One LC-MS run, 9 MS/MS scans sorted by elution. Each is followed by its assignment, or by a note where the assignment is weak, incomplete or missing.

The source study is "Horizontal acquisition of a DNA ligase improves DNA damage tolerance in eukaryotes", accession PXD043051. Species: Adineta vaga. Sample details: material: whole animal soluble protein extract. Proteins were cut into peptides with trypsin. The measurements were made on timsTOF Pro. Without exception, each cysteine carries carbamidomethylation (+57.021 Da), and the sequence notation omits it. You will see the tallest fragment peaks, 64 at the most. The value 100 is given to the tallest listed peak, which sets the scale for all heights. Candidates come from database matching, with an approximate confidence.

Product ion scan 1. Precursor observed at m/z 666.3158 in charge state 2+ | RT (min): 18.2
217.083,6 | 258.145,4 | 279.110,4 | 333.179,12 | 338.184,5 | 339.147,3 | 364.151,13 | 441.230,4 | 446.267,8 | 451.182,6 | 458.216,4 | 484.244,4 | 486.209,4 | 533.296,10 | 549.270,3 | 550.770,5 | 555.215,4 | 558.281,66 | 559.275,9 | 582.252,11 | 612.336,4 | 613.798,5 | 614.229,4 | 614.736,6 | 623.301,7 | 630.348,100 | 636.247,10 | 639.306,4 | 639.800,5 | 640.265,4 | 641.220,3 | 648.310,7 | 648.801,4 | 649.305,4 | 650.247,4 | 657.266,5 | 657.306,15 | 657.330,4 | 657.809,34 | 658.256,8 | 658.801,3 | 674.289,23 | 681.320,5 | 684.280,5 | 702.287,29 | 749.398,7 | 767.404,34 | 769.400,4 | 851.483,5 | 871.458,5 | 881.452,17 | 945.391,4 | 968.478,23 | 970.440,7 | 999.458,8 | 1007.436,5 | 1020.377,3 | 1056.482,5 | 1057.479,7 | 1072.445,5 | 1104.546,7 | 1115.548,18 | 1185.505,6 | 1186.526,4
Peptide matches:
  SEFSNHPSLGEK: 99%
Fragment annotation:
b2	217.083
y2-H2O	258.145
y3	333.179
b3	364.151
y8 2+	441.230
y4	446.267
b4	451.182
internal PSLGE	484.244
internal FSNH	486.209
y5	533.296
y10-H2O 2+	549.270
y10 2+	558.281
y6-H2O	612.336
y11-H2O 2+	613.798
y6	630.348
precursor-H2O 2+	657.306
precursor-NH3 2+	657.809
a6	674.289
b6-H2O	684.280
b6	702.287
y7-H2O	749.398
y7	767.404
y8	881.452
y9	968.478
b9	999.458
b10	1056.482
y10	1115.548
b11	1185.505

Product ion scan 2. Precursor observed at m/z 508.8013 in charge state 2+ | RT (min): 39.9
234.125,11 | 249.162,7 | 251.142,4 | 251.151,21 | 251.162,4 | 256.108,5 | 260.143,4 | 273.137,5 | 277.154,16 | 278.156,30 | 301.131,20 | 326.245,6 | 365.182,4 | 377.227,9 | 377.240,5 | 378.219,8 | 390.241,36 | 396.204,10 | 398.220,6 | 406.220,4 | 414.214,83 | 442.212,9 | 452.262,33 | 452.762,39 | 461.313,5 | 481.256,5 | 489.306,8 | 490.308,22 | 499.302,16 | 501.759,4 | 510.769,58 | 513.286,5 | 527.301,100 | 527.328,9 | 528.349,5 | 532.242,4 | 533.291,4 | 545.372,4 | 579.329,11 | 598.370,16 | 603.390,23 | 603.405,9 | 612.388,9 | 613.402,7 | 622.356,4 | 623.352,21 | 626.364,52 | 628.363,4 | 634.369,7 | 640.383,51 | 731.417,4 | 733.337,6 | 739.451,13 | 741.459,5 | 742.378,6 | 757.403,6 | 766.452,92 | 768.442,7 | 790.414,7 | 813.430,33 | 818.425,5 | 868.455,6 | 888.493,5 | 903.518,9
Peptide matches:
  IHYLLVMK: 99%
Fragment annotation:
internal YL-CO	249.162
b2	251.151
y2-H2O	260.143
internal HY-CO	273.137
internal YL	277.154
y2	278.156
internal HY	301.131
internal LLV	326.245
y3	377.227
internal YLL	390.241
b3-H2O	396.204
b3	414.214
y7 2+	452.262
internal YLLV	489.306
y4	490.308
a4	499.302
b4	527.301
y5	603.390
a5	612.388
b5	640.383
b6	739.451
y6	766.452
y7	903.518

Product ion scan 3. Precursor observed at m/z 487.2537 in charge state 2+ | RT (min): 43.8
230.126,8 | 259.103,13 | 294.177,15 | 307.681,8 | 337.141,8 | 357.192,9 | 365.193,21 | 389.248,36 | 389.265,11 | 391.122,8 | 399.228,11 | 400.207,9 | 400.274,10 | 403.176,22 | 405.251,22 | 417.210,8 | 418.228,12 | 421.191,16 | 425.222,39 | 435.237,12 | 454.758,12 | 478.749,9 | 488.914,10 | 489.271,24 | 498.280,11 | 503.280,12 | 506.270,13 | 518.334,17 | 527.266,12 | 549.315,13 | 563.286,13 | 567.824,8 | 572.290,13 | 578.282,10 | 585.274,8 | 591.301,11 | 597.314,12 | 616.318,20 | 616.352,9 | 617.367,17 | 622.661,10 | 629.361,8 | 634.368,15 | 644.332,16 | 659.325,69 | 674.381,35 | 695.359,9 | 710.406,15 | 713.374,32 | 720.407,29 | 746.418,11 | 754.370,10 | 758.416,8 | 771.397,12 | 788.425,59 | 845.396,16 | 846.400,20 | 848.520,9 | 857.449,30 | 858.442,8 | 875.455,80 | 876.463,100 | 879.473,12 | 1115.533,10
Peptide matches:
  KWSFMFK: 90%
Fragment annotation:
y2	294.177
y3	425.222
y4	572.290
y5	659.325
y6	845.396

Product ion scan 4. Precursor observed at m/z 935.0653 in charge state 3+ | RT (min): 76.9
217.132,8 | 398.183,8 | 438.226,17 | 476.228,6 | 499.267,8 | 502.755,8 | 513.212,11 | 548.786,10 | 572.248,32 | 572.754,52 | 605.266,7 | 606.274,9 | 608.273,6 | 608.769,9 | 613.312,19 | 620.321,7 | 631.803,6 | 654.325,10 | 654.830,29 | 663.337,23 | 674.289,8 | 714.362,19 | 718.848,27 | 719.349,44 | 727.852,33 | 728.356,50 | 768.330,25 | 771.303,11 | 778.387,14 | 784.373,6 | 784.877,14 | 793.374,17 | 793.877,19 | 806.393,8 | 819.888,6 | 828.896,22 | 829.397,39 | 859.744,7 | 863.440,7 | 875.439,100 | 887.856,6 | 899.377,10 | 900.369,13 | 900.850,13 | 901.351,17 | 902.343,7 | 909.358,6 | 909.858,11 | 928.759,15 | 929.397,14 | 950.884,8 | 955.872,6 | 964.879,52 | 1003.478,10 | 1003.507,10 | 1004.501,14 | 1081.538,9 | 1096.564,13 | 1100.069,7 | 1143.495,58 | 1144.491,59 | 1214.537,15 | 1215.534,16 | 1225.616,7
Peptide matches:
  NPWDPFHCADWDMQQPSATCIAR: 80%
  NPWDPFHCADWDMQQPSATCLAR: 10%
The I/L forms fit the peaks equally well.
Fragment annotation (best match):
b3	398.183
y8 2+	438.226
b4	513.212
y5	620.321
y11 2+	631.803
b12 2+	771.303
y7	778.387
y8	875.439
b14 2+	900.850
b14 2+ isotope	901.351
precursor-NH3 3+	929.397
b15-H2O 2+	955.872
b15 2+	964.879
y9	1003.507

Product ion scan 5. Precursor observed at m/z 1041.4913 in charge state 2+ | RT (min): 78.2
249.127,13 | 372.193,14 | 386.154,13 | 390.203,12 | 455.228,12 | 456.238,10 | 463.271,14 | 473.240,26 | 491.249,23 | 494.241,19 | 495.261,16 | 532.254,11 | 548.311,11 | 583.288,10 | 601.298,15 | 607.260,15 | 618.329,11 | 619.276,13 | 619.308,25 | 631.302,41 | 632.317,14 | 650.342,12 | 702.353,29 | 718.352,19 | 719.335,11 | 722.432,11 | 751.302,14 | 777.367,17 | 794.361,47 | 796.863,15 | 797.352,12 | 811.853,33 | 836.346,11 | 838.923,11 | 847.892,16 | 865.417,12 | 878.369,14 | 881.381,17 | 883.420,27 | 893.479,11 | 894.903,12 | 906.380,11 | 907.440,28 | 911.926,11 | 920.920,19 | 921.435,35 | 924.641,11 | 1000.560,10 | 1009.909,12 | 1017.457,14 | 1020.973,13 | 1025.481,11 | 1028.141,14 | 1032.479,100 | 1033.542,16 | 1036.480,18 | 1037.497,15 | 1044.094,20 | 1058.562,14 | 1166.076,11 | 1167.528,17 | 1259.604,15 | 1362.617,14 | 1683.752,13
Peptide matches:
  ELFTQTYYELYHSMTR: 99%
Fragment annotation:
b3-H2O	372.193
b3	390.203
b4-H2O	473.240
b4	491.249
y4	494.241
b5-H2O	601.298
b5	619.308
y5	631.302
b6-H2O	702.353
y6	794.361
b7-H2O	865.417
b7	883.420
b14-H2O 2+	894.903
y7	907.440
precursor-H2O 2+	1032.479
y8	1036.480
y10	1362.617

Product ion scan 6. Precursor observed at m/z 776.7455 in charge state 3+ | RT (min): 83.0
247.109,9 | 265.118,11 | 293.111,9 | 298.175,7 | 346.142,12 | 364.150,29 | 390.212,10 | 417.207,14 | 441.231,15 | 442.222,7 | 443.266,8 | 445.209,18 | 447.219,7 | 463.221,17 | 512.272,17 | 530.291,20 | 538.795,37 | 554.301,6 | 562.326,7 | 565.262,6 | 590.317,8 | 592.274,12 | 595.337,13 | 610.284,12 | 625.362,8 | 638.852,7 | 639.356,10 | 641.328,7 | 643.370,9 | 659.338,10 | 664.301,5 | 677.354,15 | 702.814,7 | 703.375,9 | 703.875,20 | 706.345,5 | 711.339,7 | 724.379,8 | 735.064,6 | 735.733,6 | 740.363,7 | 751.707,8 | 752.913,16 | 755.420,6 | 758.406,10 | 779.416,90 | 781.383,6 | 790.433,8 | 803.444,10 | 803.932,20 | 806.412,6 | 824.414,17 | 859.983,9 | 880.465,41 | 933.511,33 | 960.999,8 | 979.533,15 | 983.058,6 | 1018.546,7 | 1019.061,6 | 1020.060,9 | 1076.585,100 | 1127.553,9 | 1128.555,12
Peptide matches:
  EYAVFLTVESLPVTPQIEHR: 99%
Fragment annotation:
a2	265.118
b2	293.111
internal SLP	298.175
b3-H2O	346.142
b3	364.150
y6 2+	390.212
b4-H2O	445.209
b4	463.221
y9-NH3 2+	530.291
y9 2+	538.795
y4	554.301
b5-H2O	592.274
y10 2+	595.337
b5	610.284
y11 2+	638.852
y11 2+ isotope	639.356
y12 2+	703.375
y13 2+	752.913
y6	779.416
y14 2+	803.444
b7-H2O	806.412
b7	824.414
y15 2+	859.983
y7	880.465
y16 2+	933.511
y8	979.533
y17 2+	983.058
y18 2+	1018.546
y9	1076.585

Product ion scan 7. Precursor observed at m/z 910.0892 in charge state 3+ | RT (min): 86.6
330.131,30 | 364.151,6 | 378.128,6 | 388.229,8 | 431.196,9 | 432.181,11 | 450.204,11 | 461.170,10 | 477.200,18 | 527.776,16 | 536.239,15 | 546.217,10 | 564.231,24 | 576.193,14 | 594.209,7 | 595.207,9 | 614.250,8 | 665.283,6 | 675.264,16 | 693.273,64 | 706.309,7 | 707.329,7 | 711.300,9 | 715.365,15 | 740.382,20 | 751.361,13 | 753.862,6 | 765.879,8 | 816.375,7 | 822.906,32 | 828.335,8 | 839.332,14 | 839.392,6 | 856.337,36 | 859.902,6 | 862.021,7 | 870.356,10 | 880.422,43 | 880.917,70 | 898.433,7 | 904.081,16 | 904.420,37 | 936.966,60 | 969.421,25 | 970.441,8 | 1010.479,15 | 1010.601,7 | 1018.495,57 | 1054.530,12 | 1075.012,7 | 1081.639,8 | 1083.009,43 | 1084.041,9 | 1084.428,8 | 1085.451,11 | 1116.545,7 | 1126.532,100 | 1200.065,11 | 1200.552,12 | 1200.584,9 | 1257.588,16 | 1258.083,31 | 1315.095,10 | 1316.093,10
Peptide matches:
  VDDFSEYLDNTDFLNSLQSHVNR: 99%
Fragment annotation:
b3	330.131
internal FSE	364.151
internal DDF	378.128
y3	388.229
b4	477.200
y9 2+	527.776
a5	536.239
b5-H2O	546.217
b5	564.231
a6	665.283
b6-H2O	675.264
b6	693.273
y12 2+	715.365
y6	740.382
y13 2+	765.879
y14 2+	822.906
b7	856.337
y15 2+	880.422
y15 2+ isotope	880.917
precursor-H2O 3+	904.081
precursor-NH3 3+	904.420
y16 2+	936.966
b8	969.421
y17 2+	1018.495
y9	1054.530
y18 2+	1083.009
y19 2+	1126.532
y20 2+	1200.065
y21 2+	1257.588
y21 2+ isotope	1258.083
y22 2+	1315.095

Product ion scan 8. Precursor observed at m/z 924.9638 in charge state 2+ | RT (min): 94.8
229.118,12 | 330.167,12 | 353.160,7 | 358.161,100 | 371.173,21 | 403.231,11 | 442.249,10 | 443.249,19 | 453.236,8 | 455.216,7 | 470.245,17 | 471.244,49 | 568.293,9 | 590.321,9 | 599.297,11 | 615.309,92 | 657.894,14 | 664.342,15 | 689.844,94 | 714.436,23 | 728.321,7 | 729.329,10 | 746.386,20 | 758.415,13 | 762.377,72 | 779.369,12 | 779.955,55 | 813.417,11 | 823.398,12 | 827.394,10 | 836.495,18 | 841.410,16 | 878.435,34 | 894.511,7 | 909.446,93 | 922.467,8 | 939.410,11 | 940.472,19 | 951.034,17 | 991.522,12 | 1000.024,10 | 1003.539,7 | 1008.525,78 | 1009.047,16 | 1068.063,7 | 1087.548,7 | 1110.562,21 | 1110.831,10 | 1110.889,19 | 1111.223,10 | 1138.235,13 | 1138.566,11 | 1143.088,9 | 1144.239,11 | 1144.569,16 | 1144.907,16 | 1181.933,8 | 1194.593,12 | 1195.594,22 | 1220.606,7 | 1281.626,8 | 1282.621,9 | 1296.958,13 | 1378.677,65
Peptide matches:
  LDELPSWVFFPDVER: 99%
Fragment annotation:
b2	229.118
a3	330.167
internal PSW-H2O	353.160
b3	358.161
internal PSW	371.173
y3	403.231
a4	443.249
b4-H2O	453.236
internal DELP	455.216
b4	471.244
b5	568.293
y5	615.309
y11 2+	689.844
y12 2+	746.386
y6	762.377
a7	813.417
b7-H2O	823.398
b7	841.410
y7	909.446
b8-H2O	922.467
b8	940.472
b9	1087.548
y9	1194.593
y10	1281.626
y10 isotope	1282.621
y11	1378.677

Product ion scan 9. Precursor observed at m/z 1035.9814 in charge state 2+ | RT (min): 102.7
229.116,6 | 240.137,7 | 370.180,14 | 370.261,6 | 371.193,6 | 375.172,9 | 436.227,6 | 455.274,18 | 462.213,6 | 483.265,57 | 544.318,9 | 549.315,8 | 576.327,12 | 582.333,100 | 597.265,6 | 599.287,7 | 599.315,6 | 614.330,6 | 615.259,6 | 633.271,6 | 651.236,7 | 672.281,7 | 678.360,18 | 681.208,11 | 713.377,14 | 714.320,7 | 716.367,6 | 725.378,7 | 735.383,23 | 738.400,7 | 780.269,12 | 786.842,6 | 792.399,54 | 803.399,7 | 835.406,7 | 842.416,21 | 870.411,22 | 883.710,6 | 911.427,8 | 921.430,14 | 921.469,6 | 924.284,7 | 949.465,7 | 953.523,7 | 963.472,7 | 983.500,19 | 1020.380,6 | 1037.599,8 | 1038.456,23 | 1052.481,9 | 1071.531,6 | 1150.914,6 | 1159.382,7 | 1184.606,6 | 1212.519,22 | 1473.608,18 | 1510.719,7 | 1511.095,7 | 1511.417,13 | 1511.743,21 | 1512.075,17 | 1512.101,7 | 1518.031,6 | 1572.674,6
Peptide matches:
  CLLIVMECMEGGELFNR: 99%
Fragment annotation:
y3	436.227
y4	549.315
y5	678.360
y6	735.383
y7	792.399
y8	921.430
y9	1052.481
y10	1212.519